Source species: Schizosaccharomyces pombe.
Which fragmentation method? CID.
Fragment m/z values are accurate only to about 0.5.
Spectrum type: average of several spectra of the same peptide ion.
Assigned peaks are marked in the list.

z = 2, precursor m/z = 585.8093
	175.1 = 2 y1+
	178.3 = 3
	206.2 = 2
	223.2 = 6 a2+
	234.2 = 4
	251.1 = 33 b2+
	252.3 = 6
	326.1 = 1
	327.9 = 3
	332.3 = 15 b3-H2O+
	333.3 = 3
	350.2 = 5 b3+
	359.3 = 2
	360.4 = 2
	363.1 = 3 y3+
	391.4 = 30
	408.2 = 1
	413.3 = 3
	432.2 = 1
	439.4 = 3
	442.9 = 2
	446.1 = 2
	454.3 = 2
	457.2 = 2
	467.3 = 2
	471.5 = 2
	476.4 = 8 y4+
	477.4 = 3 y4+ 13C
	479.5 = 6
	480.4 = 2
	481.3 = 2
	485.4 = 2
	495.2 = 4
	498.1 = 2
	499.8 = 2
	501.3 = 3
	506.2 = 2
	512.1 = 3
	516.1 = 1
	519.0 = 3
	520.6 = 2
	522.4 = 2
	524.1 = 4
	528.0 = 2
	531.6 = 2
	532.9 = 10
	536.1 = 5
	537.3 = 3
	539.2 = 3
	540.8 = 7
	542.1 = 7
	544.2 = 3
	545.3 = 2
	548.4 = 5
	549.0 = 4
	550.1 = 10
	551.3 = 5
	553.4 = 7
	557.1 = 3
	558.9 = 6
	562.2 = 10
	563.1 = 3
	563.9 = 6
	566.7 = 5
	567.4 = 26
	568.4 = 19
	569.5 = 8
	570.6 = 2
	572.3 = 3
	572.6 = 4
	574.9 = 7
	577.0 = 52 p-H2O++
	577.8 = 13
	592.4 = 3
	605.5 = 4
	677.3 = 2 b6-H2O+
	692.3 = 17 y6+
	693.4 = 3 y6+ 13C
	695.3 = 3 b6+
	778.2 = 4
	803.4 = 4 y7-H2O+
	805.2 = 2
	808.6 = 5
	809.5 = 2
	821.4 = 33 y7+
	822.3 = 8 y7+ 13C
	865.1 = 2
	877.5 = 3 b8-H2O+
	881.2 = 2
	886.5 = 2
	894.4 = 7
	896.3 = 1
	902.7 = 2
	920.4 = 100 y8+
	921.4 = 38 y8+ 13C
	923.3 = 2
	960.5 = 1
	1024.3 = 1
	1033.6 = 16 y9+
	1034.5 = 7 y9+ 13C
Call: HLVESEISTR [99%]
Molecular formula: C49H83N15O18
Backbone bonds with an ion: 7 of 9
Taxon: Schizosaccharomyces pombe
Residues the ladder does not order: S5-E6, S8-T9